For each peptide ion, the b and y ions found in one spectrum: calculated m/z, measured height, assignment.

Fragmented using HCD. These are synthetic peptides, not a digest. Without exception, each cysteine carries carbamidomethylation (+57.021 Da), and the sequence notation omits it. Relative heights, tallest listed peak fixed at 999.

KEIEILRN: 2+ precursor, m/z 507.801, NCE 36
133.061(20) "y1"
258.145(90) "b2"
289.162(60) "y2"
371.229(80) "b3"
402.246(130) "y3"
441.774(30) "b7++"
500.271(20) "b4"
515.330(290) "y4"
613.356(20) "b5"
644.373(519) "y5"
726.440(20) "b6"
757.457(999) "y6"
886.499(819) "y7"

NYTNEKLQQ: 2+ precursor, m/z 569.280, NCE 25
147.076(280) "y1"
275.135(50) "y2"
278.114(430) "b2"
379.161(100) "b3"
388.219(20) "y3"
430.727(40) "y7++"
496.246(20) "b8++"
512.259(90) "y8++"
516.314(90) "y4"
622.247(40) "b5"
645.357(100) "y5"
750.342(20) "b6"
759.400(360) "y6"
860.447(999) "y7"
863.426(90) "b7"
991.484(200) "b8"
1023.511(10) "y8"

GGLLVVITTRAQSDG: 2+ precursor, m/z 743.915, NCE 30
191.066(40) "y2"
228.134(579) "b3"
278.098(80) "y3"
341.218(649) "b4"
440.287(519) "b5"
477.194(20) "y5"
539.355(220) "b6"
541.340(20) "b11++"
633.295(100) "y6"
652.439(30) "b7"
734.343(210) "y7"
835.390(569) "y8"
948.474(809) "y9"
1010.636(70) "b10"
1047.543(999) "y10"
1081.673(50) "b11"
1146.611(350) "y11"
1209.731(110) "b12"
1259.695(30) "y12"

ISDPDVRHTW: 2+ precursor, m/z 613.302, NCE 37
201.123(90) "b2"
205.097(619) "y1"
306.145(270) "y2"
349.690(40) "y5++"
443.204(90) "y3"
455.730(400) "y7++"
513.244(30) "y8++"
599.305(100) "y4"
627.298(40) "b6"
698.373(999) "y5"
783.400(40) "b7"
813.400(230) "y6"
910.453(919) "y7"
920.458(50) "b8"
1025.480(100) "y8"
1112.512(220) "y9"

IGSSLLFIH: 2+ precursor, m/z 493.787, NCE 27
156.077(420) "y1"
171.113(360) "b2"
258.145(100) "b3"
269.161(170) "y2"
321.702(30) "y5++"
345.177(60) "b4"
365.218(10) "y6++"
408.734(20) "y7++"
416.229(250) "y3"
458.261(70) "b5"
529.313(360) "y4"
571.345(20) "b6"
642.397(200) "y5"
718.413(80) "b7"
729.429(220) "y6"
816.461(460) "y7"
831.497(10) "b8"
873.483(999) "y8"

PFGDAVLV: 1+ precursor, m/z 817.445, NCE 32
231.170(30) "y2"
245.128(240) "b2"
302.150(200) "b3"
417.177(869) "b4"
488.214(999) "b5"
587.282(669) "b6"
700.366(160) "b7"